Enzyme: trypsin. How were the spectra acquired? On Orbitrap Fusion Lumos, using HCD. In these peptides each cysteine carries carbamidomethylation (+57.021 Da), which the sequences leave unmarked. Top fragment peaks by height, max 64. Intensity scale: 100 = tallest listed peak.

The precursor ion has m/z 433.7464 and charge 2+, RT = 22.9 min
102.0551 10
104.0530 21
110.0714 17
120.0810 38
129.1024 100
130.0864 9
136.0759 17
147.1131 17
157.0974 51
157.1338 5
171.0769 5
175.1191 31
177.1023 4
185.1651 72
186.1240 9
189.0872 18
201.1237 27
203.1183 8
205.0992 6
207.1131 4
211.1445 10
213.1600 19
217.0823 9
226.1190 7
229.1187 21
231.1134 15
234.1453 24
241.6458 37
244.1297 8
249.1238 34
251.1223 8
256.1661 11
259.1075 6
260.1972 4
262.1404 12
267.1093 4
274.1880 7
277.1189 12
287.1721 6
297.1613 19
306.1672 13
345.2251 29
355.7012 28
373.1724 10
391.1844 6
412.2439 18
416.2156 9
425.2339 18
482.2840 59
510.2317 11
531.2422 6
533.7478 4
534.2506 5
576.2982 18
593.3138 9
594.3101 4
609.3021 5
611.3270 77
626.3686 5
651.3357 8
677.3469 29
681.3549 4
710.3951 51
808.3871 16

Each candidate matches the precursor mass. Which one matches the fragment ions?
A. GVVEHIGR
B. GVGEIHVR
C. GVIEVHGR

It's A: GVVEHIGR. Matched b and y ion counts: 10 for A, 7 for B and 4 for C.

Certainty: 99%
Peak identities: 102.0551 -> Imm-E, 110.0714 -> Imm-H, 129.1024 -> a2, 157.0974 -> b2, 175.1191 -> y1, 201.1237 -> internal VE-CO, 229.1187 -> internal VE, 241.6458 -> y4++, 256.1661 -> b3, 267.1093 -> internal EH, 297.1613 -> y5-H2O++, 306.1672 -> y5++, 345.2251 -> y3, 355.7012 -> y6++, 425.2339 -> parent-NH3++, 482.2840 -> y4, 593.3138 -> y5-H2O, 611.3270 -> y5, 710.3951 -> y6
Likely interfering peptide: LVEFMTGKEDK/3 at m/z 432.89, with 147.1131 -> y1, 213.1600 -> b2, 262.1404 -> y2, 391.1844 -> y3, 576.2982 -> y5, 677.3469 -> y6, 808.3871 -> y7